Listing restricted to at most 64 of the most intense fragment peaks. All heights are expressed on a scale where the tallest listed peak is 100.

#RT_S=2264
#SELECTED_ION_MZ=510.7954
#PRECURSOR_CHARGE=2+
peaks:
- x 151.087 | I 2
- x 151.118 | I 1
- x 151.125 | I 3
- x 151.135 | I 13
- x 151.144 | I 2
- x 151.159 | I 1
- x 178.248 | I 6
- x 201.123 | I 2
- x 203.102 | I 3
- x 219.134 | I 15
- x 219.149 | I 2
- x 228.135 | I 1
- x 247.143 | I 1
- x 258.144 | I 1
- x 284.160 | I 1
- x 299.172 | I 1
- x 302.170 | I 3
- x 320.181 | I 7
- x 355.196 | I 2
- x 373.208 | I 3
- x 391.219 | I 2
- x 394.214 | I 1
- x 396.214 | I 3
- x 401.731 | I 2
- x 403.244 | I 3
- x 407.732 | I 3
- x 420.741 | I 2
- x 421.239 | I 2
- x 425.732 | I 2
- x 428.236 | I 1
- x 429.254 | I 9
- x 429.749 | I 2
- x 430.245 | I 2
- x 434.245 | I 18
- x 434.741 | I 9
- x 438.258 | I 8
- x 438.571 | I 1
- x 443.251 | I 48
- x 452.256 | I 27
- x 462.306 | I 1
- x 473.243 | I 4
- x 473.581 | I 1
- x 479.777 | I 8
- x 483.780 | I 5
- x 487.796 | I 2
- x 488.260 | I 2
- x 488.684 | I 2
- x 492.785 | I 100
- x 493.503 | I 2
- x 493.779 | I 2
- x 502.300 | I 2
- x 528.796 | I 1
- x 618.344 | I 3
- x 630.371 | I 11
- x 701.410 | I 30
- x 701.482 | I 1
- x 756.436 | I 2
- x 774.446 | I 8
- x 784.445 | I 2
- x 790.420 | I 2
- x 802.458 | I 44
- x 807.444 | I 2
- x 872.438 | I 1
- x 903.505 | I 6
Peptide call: FVRNLATTV (firm, 99%)
Mods: none
Theoretical neutral mass: 1019.5764 Da
Share of listed intensity explained: 49%
Protein: Heterogeneous nuclear ribonucleoprotein R (HNRNPR, O43390)
Residues: 344-352
Observed mass: 1019.576 Da
Order not shown by the fragments: F1-V2, N4-L5
Matched peaks: 443.251 b8-H2O²⁺, 802.458 b7, 701.410 b6, 452.256 b8²⁺, 219.134 y2, 630.371 b5, 774.446 y7, 320.181 y3, 903.505 b8, 373.208 y4-H2O, 203.102 int(TT), 403.244 b3, 618.344 y6, 302.170 y3-H2O, 201.123 y2-H2O, 391.219 y4, 219.149 a2, 756.436 y7-H2O, 401.731 b7²⁺, 784.445 b7-H2O, 247.143 b2, 228.135 int(NL), 299.172 int(NLA)

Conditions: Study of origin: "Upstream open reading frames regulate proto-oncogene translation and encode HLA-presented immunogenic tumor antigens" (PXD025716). Sample source (organism): Homo sapiens. Conditions of this sample: material: CD34-enriched hematopoietic progenitor cells from mobilized blood; clinical group: benign (no hematological malignancy); extract: HLA class I peptides (W6/32 immunoaffinity); method: nano-LC-MS/MS, Orbitrap Fusion Lumos, CID, positive. The peptides went into the measurement without being digested by a protease. Fragmentation used: CID.